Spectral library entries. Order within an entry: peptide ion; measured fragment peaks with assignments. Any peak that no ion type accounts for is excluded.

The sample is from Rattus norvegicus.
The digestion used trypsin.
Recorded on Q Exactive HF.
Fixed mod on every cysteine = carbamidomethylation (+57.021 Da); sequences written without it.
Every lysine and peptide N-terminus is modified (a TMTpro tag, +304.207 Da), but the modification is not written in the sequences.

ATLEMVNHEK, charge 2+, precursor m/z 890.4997
[
(305.214,3) = intact tag
(348.257,1) = a1
(376.251,3) = b1
(451.320,6) = y1
(477.299,2) = b2
(580.362,4) = y2
(590.383,2) = b3
(717.421,4) = y3
(719.426,4) = b4
(831.464,5) = y4
(850.465,4) = b5
(881.495,3) = precursor-18^2+
(930.532,2) = y5
(949.535,4) = b6
(1061.573,2) = y6
(1063.577,5) = b7
(1190.616,2) = y7
(1200.637,3) = b8
(1303.701,2) = y8
(1329.678,4) = b9
(1404.749,3) = y9
(1779.989,100) = precursor
]
Confidence in the match: confident

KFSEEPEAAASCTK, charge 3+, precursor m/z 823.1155
[
(305.214,16) = intact tag
(451.320,29) = y1
(552.368,23) = y2
(712.399,23) = y3
(737.517,8) = b1
(870.467,38) = y5
(884.586,6) = b2
(941.505,26) = y6
(1012.542,19) = y7
(1100.661,24) = b4
(1141.585,6) = y8
(1201.708,22) = a5
(1229.703,87) = b5
(1238.639,41) = y9
(1326.756,8) = b6
(1367.688,8) = y10
(1427.803,15) = a7
(1455.798,60) = b7
(1498.842,9) = a8
(1526.835,66) = b8
(1597.863,100) = b9
(1668.910,27) = b10
(1737.927,7) = b11-18
(1755.939,9) = b11
]
Confidence in the match: confident

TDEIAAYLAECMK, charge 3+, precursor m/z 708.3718
[
(136.076,53) = Imm-Y
(185.128,3) = IA internal
(201.087,3) = AE internal
(249.160,3) = YL-28 internal
(277.155,3) = YL internal
(305.215,7) = intact tag
(348.192,2) = AYL internal
(451.320,65) = y1
(582.360,71) = y2
(650.332,31) = b3
(735.422,3) = a4
(742.392,27) = y3
(763.416,39) = b4
(834.453,66) = b5
(853.423,5) = y4-18
(871.434,18) = y4
(877.496,3) = a6
(905.490,100) = b6
(942.471,20) = y5
(1040.563,8) = a7
(1055.556,5) = y6
(1068.554,32) = b7
(1181.638,5) = b8
]
Confidence in the match: confident